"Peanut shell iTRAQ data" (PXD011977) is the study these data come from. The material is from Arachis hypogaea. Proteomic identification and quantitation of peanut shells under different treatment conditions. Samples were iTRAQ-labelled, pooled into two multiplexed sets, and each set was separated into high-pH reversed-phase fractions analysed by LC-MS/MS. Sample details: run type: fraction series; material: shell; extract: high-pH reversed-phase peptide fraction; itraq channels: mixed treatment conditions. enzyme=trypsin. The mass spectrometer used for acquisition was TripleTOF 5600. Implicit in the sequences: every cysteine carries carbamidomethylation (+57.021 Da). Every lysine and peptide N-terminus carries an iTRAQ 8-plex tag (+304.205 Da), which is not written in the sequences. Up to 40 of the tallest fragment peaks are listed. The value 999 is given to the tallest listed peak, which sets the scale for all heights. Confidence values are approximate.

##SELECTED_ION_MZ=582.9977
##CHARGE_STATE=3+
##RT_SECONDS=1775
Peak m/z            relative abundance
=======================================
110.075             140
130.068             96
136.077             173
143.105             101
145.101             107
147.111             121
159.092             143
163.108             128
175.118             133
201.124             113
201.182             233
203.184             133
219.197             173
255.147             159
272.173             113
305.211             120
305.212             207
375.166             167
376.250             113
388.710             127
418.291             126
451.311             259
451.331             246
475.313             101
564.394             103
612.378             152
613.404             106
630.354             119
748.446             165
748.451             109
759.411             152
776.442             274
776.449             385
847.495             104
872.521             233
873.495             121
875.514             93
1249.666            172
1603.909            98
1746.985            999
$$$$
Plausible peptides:
1) RWEVPYNLLPR: near certain, 99%
PTMs: only the fixed ones
Theoretical neutral mass: 1745.9884 Da
Intensity explained: 30%
Cleavages seen: 6 of 10
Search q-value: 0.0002
Marked peaks: 136.077 (imm Y), 159.092 (imm W), 175.118 (y1), 255.147 (y2-NH3), 272.173 (y2), 305.212 (whole tag), 375.166 (int(PYN)), 612.378 (y5), 748.446 (a3), 759.411 (b3-NH3), 776.442 (b3), 875.514 (b4), 1249.666 (b7)